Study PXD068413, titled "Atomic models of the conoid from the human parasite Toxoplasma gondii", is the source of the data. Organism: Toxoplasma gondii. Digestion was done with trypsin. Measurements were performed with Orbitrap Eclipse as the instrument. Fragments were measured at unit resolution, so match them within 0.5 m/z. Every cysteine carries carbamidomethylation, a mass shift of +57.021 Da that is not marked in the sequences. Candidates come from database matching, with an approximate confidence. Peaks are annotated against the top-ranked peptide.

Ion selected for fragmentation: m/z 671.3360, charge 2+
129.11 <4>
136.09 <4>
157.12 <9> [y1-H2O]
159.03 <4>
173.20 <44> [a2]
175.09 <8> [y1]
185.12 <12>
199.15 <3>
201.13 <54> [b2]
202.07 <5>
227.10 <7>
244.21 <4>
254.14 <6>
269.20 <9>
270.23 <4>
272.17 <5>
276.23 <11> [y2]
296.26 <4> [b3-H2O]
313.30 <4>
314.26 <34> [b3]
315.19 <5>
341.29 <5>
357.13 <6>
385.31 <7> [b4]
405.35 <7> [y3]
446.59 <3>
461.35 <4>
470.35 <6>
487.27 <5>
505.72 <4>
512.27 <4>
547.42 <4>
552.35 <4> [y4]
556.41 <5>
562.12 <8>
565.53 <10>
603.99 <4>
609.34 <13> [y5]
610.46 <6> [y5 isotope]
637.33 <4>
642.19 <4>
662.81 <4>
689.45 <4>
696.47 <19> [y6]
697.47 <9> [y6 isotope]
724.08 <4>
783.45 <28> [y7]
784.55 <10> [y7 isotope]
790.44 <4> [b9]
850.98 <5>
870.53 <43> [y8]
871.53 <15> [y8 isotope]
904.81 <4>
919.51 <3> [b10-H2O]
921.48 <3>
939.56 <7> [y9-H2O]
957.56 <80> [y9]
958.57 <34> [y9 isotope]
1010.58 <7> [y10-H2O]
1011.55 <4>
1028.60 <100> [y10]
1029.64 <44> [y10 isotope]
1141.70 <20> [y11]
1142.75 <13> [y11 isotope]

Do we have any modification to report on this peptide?
No.

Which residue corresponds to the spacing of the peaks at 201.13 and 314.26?
Measured gap 113.13 versus residue mass 113.08: a match to leucine or isoleucine (L/I).

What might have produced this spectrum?
SLIASSSSGFETR
Chance of being right: 99%